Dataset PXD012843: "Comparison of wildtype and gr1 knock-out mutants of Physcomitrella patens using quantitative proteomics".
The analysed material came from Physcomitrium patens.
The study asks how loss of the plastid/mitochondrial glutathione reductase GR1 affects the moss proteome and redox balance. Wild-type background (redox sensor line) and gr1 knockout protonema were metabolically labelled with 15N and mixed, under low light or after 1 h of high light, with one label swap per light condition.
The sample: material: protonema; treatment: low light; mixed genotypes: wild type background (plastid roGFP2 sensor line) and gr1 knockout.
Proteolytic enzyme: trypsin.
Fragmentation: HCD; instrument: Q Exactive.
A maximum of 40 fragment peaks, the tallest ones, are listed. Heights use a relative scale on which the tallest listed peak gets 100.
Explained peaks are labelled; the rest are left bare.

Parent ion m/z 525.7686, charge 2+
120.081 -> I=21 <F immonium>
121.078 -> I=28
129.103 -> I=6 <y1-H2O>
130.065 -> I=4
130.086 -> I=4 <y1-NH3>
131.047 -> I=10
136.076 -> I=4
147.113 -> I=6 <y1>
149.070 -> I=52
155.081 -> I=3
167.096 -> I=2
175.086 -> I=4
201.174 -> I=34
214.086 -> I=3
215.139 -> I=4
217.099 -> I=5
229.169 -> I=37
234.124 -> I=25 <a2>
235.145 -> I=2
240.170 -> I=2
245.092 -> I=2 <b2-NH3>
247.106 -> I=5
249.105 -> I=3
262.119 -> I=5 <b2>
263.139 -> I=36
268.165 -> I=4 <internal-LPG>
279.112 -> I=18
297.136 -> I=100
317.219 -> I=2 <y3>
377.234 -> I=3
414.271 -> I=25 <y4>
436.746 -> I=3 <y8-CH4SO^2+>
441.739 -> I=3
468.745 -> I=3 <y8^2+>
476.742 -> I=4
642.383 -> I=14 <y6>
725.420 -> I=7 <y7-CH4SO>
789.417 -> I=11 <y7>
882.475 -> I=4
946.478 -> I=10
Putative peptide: NFM(+15.99)DLPGIK - high, 99%
Mods: oxidation on M3 | Formula: C47H75N11O14S | Error: +1.0 ppm | Explained intensity: 27% | Cleavages seen: 6 of 8 | Protein match: Ribulose bisphosphate carboxylase/oxygenase activase, chloroplastic (LOC112290569, A9RES5) | Location: 147-155 | Residues whose order the peaks leave open: D4-L5, G7-I8